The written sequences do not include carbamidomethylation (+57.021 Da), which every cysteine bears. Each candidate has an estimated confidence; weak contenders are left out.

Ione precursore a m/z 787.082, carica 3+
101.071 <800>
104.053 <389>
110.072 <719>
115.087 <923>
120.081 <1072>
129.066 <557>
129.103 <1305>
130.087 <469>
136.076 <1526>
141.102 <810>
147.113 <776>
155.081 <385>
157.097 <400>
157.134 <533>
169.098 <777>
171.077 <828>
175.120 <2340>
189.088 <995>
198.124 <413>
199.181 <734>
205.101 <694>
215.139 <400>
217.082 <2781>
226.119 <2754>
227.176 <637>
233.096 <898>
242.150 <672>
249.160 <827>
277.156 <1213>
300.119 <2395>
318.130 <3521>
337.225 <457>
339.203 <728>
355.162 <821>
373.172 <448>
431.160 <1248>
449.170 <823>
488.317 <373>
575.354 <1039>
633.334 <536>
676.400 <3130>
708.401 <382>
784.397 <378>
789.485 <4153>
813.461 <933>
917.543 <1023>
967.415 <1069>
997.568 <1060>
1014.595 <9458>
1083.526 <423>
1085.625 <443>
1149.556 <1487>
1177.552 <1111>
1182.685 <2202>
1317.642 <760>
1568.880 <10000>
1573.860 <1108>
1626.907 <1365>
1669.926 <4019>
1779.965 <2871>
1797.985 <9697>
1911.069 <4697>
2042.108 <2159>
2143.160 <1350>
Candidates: no reliable match

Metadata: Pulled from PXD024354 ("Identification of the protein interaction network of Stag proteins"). Material from Homo sapiens was analysed. The study maps chromatin-bound STAG1 (SA1) interaction partners in HCT116 cells with and without acute auxin-induced RAD21 (cohesin) degradation. SA1 immunoprecipitations from untreated, auxin-treated, control siRNA and SA1 siRNA cells, plus IgG mock pulldowns, were compared by label-free quantification in three biological replicates. The sample: strain: HCT116 RAD21-mAID-mClover OsTIR1; material: chromatin-bound protein immunoprecipitate. The proteins underwent trypsin digestion. Recorded on Q Exactive. Fragment m/z values are singly charged equivalents where a charge could be assigned, and as recorded otherwise.